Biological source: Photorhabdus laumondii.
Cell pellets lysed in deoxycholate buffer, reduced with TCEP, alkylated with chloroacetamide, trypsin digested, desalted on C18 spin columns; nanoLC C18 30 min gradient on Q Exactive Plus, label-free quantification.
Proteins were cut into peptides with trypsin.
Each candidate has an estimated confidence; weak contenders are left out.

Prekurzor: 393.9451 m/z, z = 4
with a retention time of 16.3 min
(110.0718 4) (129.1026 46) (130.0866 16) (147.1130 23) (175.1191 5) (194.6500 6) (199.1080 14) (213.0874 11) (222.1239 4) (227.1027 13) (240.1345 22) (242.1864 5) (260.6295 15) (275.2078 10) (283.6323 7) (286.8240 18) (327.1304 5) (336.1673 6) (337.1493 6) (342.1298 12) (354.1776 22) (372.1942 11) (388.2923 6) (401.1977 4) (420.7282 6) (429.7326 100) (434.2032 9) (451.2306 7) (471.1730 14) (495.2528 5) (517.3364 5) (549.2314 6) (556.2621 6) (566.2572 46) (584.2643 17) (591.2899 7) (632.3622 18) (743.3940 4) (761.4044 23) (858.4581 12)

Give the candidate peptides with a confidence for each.
EKNPDMPEDELKK
Conf.: 0.99

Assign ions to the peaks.
- 147.11: y1 +K
- 275.21: y2 +K
- 388.29: y3 +L
- 194.65: y3²⁺
- 517.34: y4 +E
- 632.36: y5 +D
- 761.40: y6 +E
- 858.46: y7 +P
- 429.73: y7²⁺
- 286.82: y7³⁺
- 495.25: y8²⁺ +M
- 401.20: y10³⁺ +PD
- 584.26: b5
- 129.10: y1-H2O
- 130.09: y1-NH3
- 743.39: y6-H2O
- 420.73: y7-H2O²⁺
- 240.13: b2-H2O
- 354.18: b3-H2O
- 451.23: b4-H2O
- 566.26: b5-H2O
- 283.63: b5-H2O²⁺
- 199.11: int PE-CO
- 213.09: int PD
- 227.10: int PE
- 242.19: int LK
- 327.13: int NPD
- 342.13: int PED
- 471.17: int PEDE

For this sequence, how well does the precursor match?
m/z (calc) = 393.9448; error = +0.7 ppm.

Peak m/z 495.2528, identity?
m/z 495.2528 corresponds to y8²⁺, i.e. the last 8 residues (MPEDELKK), charge 2+.